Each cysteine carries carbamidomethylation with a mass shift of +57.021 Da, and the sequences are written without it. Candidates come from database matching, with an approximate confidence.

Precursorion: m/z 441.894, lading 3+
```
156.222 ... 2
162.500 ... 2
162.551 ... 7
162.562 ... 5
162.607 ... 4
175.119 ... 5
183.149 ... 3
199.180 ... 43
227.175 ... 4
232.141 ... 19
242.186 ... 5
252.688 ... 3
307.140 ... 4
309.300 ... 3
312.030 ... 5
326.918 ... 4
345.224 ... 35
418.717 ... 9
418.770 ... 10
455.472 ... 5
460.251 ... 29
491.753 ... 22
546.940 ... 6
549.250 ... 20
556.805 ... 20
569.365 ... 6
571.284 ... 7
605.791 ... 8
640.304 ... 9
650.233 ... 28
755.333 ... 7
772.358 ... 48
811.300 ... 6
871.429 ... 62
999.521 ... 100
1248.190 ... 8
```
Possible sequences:
#1 LIKVDS(+79.97)QDLGR | 0.99
Formula: C53H95N16O21P
Theoretical neutral mass: 1322.6595 Da
Matched intensity: 73%
Cleavages seen: 7 of 10
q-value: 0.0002
Measured neutral mass: 1322.660 Da
Stretches of unproven order: K3-D5, S6-Q7
What each peak is: 999.521 = y9-H3PO4, 871.429 = y8-H3PO4, 772.358 = y7-H3PO4, 199.180 = a2, 345.224 = y3, 460.251 = y4, 549.250 = y9^2+, 556.805 = y10-H3PO4^2+, 232.141 = y2, 605.791 = y10^2+, 571.284 = y5-NH3, 569.365 = b5, 175.119 = y1, 242.186 = int(IK), 227.175 = b2

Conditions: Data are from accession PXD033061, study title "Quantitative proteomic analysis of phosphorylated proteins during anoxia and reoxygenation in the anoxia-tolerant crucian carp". Source organism: Carassius carassius. The sample: material: brain; extract: phosphopeptides (TiO2 enrichment). The proteins had been digested by trypsin. The spectra were recorded on Q Exactive.